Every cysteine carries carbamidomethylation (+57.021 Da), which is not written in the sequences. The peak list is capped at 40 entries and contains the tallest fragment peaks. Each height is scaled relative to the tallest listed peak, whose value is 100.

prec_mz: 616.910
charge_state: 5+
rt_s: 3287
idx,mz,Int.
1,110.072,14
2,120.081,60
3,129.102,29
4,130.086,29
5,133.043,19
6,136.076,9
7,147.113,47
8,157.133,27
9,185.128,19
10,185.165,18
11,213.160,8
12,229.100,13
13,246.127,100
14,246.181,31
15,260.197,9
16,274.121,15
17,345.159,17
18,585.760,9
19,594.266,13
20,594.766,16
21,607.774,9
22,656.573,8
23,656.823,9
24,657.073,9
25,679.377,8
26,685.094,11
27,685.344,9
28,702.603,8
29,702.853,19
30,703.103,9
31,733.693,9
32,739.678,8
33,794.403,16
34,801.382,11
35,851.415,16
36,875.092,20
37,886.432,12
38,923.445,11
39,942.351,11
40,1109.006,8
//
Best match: CLALATHDNPLRREEMHLEDSANFIK
Estimated confidence: 0.90
Molecular formula: C131H210N40O42S2
Theoretical neutral mass: 3079.4968 Da
Intensity explained: 65%
Bonds covered: 9 of 25
From protein: Sarcoplasmic/endoplasmic reticulum calcium ATPase 2 (ATP2A2, P16615)
Position in protein: 560-585
Protein's organism: Homo sapiens
Observed mass: 3079.514 Da
Order taken from the database: C1-L2, T6-L18, S21-F24
Peak labels:
y1: 147.113
y2: 260.197
y6: 679.377
y7: 794.403
y8: 923.445
y21(3+): 851.415
y22(3+): 875.092
b2: 274.121
b3: 345.159
b20(3+): 801.382
y1-18: 129.102
y1-17: 130.086
a1: 133.043
a2: 246.127
LA-28 internal: 157.133
LA internal: 185.128
imm(H): 110.072
imm(F): 120.081

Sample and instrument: Sample organism: Homo sapiens. Sample conditions: strain: HEK293; material: cells; extract: total proteome; method: SILAC labelling; fraction: 07. Enzyme: trypsin. Spectra were acquired by HCD fragmentation.